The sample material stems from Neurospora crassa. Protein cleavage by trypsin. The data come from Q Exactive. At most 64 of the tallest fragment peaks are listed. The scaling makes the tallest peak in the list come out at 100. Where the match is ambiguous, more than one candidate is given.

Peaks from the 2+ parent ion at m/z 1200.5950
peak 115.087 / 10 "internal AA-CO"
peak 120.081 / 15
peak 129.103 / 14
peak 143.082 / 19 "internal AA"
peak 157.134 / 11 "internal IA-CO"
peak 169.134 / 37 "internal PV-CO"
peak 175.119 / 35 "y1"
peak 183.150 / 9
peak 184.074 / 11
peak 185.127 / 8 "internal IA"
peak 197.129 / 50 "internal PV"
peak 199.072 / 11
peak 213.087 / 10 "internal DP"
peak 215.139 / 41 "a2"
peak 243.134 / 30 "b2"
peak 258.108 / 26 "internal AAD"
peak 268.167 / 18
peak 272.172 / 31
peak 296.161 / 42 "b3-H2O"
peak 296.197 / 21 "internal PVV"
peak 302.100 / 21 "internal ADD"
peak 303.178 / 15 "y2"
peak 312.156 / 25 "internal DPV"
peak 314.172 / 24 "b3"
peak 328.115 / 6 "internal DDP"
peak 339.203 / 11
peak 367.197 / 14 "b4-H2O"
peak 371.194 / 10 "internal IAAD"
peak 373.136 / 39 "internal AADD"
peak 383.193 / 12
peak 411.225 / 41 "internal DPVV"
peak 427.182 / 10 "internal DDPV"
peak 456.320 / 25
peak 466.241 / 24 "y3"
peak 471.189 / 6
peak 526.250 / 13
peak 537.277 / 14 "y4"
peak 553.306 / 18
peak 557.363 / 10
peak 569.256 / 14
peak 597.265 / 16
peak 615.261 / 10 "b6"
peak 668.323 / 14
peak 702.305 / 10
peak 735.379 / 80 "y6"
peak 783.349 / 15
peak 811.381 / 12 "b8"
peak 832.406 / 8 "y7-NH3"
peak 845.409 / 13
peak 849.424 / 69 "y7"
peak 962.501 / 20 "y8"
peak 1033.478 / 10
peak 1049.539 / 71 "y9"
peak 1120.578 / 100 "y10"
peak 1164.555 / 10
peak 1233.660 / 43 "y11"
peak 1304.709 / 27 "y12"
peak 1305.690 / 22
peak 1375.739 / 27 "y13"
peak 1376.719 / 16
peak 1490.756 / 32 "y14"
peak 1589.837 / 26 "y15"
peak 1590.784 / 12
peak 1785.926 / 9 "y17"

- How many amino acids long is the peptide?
  Length: 23 residues.

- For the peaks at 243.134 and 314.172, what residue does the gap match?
  A difference of 71.038 is observed; it matches alanine (A), residue mass 71.037.

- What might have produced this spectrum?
  EIAADDPVVDAAIASINPTAYQR
Match confidence: 90%

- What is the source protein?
  MICOS complex subunit mic60 (mic60, Q7SFD8), residues 528 to 550.